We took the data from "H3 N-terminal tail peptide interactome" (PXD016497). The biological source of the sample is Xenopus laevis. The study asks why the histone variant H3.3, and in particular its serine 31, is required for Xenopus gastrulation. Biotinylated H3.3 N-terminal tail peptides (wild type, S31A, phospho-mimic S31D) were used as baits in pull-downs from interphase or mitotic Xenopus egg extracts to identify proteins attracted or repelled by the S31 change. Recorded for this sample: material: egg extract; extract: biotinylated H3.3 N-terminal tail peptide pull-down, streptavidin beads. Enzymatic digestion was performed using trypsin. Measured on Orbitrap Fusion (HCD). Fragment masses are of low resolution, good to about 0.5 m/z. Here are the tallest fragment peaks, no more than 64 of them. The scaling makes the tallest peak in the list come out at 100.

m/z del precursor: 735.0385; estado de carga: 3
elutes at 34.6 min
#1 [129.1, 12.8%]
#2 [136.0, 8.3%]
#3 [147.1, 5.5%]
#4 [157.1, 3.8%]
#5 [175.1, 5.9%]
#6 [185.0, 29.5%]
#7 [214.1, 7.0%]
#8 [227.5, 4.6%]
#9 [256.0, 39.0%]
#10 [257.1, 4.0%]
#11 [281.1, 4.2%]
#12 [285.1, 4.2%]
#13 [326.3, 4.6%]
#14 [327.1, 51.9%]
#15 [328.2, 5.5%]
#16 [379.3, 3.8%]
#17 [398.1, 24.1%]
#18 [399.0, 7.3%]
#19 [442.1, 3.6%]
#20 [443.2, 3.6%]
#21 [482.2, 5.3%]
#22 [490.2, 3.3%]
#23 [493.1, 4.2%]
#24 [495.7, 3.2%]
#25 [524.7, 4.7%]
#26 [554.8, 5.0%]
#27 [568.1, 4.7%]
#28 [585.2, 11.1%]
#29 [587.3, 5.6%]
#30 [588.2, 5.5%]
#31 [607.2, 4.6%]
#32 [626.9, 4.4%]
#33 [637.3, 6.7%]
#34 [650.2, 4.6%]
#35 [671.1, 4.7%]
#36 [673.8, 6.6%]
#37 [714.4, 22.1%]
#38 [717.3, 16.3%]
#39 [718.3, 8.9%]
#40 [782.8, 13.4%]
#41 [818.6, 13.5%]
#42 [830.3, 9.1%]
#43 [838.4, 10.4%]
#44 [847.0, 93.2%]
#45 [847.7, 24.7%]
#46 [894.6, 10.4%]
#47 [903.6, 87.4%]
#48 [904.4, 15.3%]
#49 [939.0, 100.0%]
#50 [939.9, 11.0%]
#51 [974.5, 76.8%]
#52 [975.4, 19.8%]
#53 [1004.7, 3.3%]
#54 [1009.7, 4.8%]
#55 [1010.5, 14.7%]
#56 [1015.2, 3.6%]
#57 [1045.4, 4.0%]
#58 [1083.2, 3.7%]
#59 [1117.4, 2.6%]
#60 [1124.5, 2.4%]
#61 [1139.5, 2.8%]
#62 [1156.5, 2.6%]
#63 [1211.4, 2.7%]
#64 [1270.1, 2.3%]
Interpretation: (+42.01)-AAAAAIGGRPNYYGNEGGRAPK (99%)
Modifications: acetylation on the N-terminus | Molecular formula: C95H147N31O30 | Monoisotopic mass: 2202.0930 Da | Precursor error: +0.3 ppm | Share of listed intensity explained: 71% | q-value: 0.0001 | Measured neutral mass: 2202.094 Da
Labelled peaks:
| m/z | ion |
|---|---|
| 939.0 | y18^2+ |
| 847.0 | y16^2+ |
| 903.6 | y17^2+ |
| 974.5 | y19^2+ |
| 327.1 | b4 |
| 256.0 | b3 |
| 185.0 | b2 |
| 398.1 | b5 |
| 714.4 | y7 |
| 1010.5 | y20^2+ |
| 818.6 | y15^2+ |
| 129.1 | y1-H2O |
| 585.2 | y6 |
| 894.6 | y17-H2O^2+ |
| 838.4 | b17^2+ |
| 136.0 | immonium Y |
| 399.0 | b5 13C |
| 147.1 | y1 |
| 524.7 | y10^2+ |
| 607.2 | b8-H2O |
| 493.1 | b6-H2O |
| 1045.4 | y21^2+ |
| 157.1 | a2 |
| 1211.4 | y11 |